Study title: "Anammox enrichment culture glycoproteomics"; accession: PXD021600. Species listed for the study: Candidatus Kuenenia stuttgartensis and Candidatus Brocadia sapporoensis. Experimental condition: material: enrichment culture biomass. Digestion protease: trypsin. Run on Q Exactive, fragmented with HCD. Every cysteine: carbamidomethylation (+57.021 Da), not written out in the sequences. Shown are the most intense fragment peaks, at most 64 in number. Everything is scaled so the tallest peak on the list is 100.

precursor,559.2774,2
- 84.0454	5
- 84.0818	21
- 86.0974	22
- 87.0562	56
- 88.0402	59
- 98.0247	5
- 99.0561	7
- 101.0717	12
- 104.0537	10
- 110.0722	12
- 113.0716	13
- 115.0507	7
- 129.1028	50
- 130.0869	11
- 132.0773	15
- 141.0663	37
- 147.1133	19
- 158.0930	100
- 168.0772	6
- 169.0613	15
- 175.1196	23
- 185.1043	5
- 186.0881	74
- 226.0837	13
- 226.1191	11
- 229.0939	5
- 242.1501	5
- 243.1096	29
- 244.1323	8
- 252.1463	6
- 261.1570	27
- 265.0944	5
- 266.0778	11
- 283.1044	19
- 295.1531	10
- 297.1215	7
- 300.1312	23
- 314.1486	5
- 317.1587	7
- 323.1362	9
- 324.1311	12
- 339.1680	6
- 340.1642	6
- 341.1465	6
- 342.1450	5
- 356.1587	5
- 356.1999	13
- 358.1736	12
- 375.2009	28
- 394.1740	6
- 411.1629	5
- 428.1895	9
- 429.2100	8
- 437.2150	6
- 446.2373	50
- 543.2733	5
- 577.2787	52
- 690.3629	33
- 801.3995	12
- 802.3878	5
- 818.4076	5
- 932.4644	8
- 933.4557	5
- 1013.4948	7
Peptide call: NANQLMANNK
P(correct): 99%
Modified residues: none; Chemical formula: C44H76N16O16S; Calculated monoisotopic mass: 1116.5346 Da; Error: +5.1 ppm; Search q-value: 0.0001; Protein match: Putative phosphoglucomutase (pgm, A0A6G7GY81); Taxon: Kuenenia stuttgartiensis
Assignments: 84.05 immonium Q-NH3; 84.08 immonium K-NH3; 86.10 immonium L/I; 87.06 a1; 101.07 immonium Q; 104.05 immonium M; 129.10 y1-H2O; 130.09 y1-NH3; 147.11 y1; 158.09 a2; 168.08 b2-H2O; 169.06 b2-NH3; 186.09 b2; 229.09 internal-NN; 242.15 internal-QL; 243.11 internal-NQ; 244.13 y2-NH3; 261.16 y2; 283.10 b3-NH3; 300.13 b3; 314.15 internal-ANQ; 358.17 y3-NH3; 375.20 y3; 411.16 b4-NH3; 428.19 b4; 429.21 y4-NH3; 446.24 y4; 577.28 y5; 690.36 y6; 801.40 y7-NH3; 932.46 y8